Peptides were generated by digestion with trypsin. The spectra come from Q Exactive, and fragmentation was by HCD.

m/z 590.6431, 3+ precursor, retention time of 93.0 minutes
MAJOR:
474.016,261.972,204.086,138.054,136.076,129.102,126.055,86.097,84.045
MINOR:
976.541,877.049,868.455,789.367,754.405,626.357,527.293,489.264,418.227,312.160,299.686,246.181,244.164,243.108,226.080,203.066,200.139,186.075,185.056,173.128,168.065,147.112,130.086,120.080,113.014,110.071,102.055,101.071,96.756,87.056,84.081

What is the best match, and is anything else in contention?
IRQEVQNLGNEAGDVK
Estimated confidence: 99%
Could also be: none found

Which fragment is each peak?
84.045  Imm-E-H2O
84.081  Imm-K-NH3
86.097  Imm-L/I
87.056  Imm-N
101.071  Imm-Q
102.055  Imm-E
129.102  y_1-H2O+
130.086  y_1-NH3+
147.112  y_1+
246.181  y_2+
418.227  y_4+
489.264  y_5+
527.293  b_4+
626.357  b_5+
754.405  b_6+
789.367  y_8+
868.455  b_7+

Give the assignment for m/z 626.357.
You are looking at b_5+ at m/z 626.357, which corresponds to the first 5 residues (IRQEV), charge 1+.

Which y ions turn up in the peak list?
y1, y2, y4, y5 and y8.

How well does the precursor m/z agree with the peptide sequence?
Since the calculated m/z is 590.6429, the error works out to +0.4 ppm.